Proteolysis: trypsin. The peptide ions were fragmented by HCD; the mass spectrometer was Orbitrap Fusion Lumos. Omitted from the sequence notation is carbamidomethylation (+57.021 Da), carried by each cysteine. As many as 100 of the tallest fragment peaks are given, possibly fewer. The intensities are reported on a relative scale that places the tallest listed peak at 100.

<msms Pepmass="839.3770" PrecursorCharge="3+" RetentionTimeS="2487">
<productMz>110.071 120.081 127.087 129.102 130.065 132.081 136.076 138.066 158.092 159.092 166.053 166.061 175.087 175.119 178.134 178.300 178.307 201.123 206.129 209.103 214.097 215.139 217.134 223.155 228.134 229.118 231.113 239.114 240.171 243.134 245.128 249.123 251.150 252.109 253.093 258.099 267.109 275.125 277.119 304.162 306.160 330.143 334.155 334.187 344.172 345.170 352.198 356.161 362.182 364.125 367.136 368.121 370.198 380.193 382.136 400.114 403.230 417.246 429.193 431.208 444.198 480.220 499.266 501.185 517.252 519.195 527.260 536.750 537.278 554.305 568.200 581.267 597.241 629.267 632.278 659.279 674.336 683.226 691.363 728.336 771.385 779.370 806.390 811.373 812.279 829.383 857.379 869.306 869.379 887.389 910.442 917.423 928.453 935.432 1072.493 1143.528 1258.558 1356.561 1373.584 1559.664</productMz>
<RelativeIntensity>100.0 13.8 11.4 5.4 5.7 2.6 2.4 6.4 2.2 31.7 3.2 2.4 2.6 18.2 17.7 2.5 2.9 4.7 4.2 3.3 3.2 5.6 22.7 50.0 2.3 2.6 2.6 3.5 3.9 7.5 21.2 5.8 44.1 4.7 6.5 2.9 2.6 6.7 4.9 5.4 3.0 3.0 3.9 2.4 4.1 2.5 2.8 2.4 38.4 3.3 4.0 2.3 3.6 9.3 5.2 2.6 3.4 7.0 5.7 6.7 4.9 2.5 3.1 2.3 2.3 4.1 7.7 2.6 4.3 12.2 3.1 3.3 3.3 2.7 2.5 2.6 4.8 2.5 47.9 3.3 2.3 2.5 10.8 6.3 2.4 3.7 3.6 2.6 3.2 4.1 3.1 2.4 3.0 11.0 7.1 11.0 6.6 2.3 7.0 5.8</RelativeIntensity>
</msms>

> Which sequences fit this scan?
#1 HLEFPFWWDDAHEDHHIER	0.99

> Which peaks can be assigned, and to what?
110.071 Imm-H, 223.155 a2, 691.363 y5, 251.150 b2, 362.182 b3-H2O, 159.092 Imm-W, 217.134 int. FP-CO, 245.128 int. FP, 175.119 y1, 120.081 Imm-F, 554.305 y4, 935.432 y7, 806.390 y6, 380.193 b3, 527.260 b4, 243.134 int. LE, 1072.493 y8, 417.246 y3, 1373.584 b10, 431.208 int. PFW, 275.125 int. HH, 1258.558 b9, 253.093 int. DH, 249.123 int. EF-CO, 1559.664 y12, 215.139 int. LE-CO, 304.162 y2, 382.136 int. HED, 277.119 int. EF, 674.336 y5-NH3, 537.278 y4-NH3, 519.195 int. HEDH, 334.155 int. FW, 239.114 int. HE-CO, 209.103 int. AH, 364.125 int. HED-H2O, 499.266 a4, 306.160 int. FW-CO, 352.198 a3, 267.109 int. HE, 536.750 y8++, 917.423 y7-H2O, 517.252 int. HHIE, 771.385 b6, 1356.561 y11-NH3, 158.092 y1-NH3

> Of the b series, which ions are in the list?
b2, b3, b4, b6, b9 and b10.

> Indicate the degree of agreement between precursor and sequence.
The calculated m/z is 839.3771, so the error is -0.1 ppm.

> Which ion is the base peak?
The ion Imm-H gives the peak at m/z 110.071; it corresponds to the immonium ion of histidine.